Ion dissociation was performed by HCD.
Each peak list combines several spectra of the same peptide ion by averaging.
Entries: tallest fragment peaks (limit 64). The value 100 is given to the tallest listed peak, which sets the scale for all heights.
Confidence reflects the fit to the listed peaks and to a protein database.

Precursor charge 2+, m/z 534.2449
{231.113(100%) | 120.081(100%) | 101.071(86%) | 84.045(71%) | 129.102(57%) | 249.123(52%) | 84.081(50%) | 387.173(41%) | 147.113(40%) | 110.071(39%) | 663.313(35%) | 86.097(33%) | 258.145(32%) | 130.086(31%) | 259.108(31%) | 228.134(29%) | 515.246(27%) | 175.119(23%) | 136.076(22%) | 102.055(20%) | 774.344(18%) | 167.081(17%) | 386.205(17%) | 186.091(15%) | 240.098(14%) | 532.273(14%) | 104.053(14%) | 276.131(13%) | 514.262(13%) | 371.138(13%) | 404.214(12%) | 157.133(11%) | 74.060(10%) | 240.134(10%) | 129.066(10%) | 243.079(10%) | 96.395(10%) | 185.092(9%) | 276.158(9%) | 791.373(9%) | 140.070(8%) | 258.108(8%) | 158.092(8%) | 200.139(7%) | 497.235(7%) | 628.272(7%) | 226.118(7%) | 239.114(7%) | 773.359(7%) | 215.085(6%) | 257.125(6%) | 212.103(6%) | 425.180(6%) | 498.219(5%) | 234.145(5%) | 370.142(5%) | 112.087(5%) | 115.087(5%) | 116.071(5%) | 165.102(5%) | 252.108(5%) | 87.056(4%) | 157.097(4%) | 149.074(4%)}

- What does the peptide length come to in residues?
  8 amino acid residues.

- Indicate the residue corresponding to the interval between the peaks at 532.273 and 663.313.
  Gap: 131.040 | Match: methionine (M) | Residue mass: 131.040

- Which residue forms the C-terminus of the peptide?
  Lysine, symbol K.

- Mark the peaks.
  {"120.081": "imm. F", "101.071": "imm. Q", "84.045": "imm. E-H2O", "129.102": "y1-H2O", "249.123": "a2", "84.081": "imm. K-NH3", "147.113": "y1", "663.313": "y5", "258.145": "y2-H2O", "130.086": "y1-NH3", "259.108": "b2-H2O", "515.246": "y4-NH3", "102.055": "a1", "386.205": "y3-H2O", "532.273": "y4", "104.053": "imm. M", "514.262": "y4-H2O", "404.214": "y3", "276.158": "y2", "791.373": "y6", "773.359": "y6-H2O"}

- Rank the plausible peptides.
  1. EFQMQQEK (confidence 99%)

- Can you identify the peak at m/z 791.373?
  m/z 791.373 is due to y6, that is, the last 6 residues (QMQQEK), charge 1+.

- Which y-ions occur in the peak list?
  y1, y2, y3, y4, y5 and y6.